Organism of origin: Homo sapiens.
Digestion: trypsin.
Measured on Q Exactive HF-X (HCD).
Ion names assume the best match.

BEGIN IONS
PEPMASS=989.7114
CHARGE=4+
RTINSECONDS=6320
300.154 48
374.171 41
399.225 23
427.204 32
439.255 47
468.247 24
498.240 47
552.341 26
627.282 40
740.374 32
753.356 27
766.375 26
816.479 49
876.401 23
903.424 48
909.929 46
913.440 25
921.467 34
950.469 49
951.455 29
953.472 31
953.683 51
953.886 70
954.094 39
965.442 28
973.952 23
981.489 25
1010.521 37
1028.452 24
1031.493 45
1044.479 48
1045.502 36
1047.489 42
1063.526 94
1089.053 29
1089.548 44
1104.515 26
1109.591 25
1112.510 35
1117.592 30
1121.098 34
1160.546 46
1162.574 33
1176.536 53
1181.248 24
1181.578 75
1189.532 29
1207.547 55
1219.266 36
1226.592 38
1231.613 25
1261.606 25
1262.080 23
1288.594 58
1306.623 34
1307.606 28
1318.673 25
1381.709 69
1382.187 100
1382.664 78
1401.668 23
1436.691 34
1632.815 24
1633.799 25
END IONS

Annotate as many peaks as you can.
y3 427.204
y4 498.240
y5 627.282
y6 740.374
y7 903.424
y8 1031.493
y9 1160.546
y10 1288.594
y11 1401.668
y15++ 909.929
y16++ 973.952
y17++ 1047.489
y19++ 1176.536
y21++ 1261.606
b3 300.154
b4 399.225
b10 1044.479
b11 1207.547
b12 1306.623
y16-NH3++ 965.442
b5-H2O 468.247
b11-H2O 1189.532

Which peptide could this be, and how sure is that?
* LGEVSVESENYVQAVEEFQSCLNLQEQYLEAHDR - 0.99

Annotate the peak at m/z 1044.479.
For m/z 1044.479, the assignment is b10: the first 10 residues (LGEVSVESEN), charge 1+.

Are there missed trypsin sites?
Zero missed sites.

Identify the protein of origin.
Nuclear autoantigenic sperm protein (NASP, P49321), residues 548 to 581.

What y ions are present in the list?
y3, y4, y5, y6, y7, y8, y9, y10, y11, y15, y16, y17, y19 and y21.